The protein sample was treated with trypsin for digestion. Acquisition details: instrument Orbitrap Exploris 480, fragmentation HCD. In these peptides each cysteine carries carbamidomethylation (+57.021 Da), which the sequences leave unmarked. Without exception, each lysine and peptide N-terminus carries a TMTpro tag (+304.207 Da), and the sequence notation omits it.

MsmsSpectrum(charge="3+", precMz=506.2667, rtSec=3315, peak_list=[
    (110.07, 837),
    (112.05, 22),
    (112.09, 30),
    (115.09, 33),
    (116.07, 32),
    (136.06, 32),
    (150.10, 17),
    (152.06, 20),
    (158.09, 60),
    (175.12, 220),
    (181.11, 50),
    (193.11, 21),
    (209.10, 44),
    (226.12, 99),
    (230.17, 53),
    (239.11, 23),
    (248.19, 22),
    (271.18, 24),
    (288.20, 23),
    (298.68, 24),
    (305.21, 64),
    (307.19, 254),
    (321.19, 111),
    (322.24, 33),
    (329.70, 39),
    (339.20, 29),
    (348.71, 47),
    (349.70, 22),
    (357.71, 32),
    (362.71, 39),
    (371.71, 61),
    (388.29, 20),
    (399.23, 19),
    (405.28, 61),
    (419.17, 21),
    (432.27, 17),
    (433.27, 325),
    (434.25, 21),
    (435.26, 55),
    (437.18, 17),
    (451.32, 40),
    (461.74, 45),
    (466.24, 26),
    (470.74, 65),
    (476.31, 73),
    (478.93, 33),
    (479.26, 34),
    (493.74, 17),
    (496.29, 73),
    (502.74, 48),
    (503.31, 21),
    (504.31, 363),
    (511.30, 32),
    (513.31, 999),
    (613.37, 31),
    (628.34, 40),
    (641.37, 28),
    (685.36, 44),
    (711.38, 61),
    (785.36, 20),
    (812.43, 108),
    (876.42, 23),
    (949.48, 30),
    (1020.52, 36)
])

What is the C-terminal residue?
Arginine, R.

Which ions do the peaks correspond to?
110.07 = immonium H, 112.09 = immonium R-NH3, 158.09 = y1-NH3, 175.12 = y1, 181.11 = internal-AH-CO, 209.10 = internal-AH, 226.12 = internal-PQ, 239.11 = internal-HT, 271.18 = y2-NH3, 288.20 = y2, 305.21 = intact tag, 321.19 = b3²⁺, 339.20 = internal-PQL, 362.71 = b4-H2O²⁺, 371.71 = b4²⁺, 399.23 = y3-NH3, 405.28 = a1, 433.27 = b1, 476.31 = a2, 493.74 = b6-H2O²⁺, 496.29 = y4-NH3, 502.74 = b6²⁺, 504.31 = b2, 513.31 = y4, 613.37 = a3, 628.34 = y5, 641.37 = b3, 711.38 = y6-CH4SO, 812.43 = y7-CH4SO, 876.42 = y7, 949.48 = y8-CH4SO, 1020.52 = y9-CH4SO

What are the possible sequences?
#1 QAHTM(ox)DPQLR	0.99

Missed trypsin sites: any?
Count: 0.

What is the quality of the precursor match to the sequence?
The mass error is -0.4 ppm, as the calculated m/z is 506.2669.

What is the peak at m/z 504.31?
Ion: b2. m/z: 504.31. Corresponds to the first 2 residues (QA), charge 1+.